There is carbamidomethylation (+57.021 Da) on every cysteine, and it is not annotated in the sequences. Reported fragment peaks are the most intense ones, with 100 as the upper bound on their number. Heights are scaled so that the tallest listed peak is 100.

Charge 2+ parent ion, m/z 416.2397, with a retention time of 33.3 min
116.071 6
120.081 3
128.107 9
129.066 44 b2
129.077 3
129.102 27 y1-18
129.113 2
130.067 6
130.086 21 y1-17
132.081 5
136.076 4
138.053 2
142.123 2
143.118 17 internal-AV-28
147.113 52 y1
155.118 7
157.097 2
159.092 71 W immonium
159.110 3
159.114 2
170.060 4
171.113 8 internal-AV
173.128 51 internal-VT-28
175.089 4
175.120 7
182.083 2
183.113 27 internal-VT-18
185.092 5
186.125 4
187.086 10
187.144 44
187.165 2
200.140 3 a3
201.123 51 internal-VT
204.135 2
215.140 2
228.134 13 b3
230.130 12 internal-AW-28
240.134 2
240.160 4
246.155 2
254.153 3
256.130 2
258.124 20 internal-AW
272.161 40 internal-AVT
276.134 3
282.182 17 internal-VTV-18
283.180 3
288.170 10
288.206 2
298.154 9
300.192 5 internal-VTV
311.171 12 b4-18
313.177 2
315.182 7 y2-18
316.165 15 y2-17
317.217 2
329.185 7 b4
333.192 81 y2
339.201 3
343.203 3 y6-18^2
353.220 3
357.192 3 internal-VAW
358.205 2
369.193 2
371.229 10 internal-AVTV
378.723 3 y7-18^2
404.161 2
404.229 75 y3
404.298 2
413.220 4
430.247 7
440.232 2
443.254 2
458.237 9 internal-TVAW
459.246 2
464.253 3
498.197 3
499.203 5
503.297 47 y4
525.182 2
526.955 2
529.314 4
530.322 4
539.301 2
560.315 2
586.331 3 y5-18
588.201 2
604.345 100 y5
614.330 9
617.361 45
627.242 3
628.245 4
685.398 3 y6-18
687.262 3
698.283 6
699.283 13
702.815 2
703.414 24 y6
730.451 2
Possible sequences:
#1 GAVTVAWK	high
Intensity explained: 73%; Cleavages seen: 6 of 7; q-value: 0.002; Residues whose order the peaks leave open: G1-A2

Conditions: Sample species: Homo sapiens. Recorded for this sample: material: urine; method: Orbitrap Exploris 480, FAIMS 3 compensation voltages, 180 min gradient. Digestion was done with trypsin. The fragmentation method was HCD.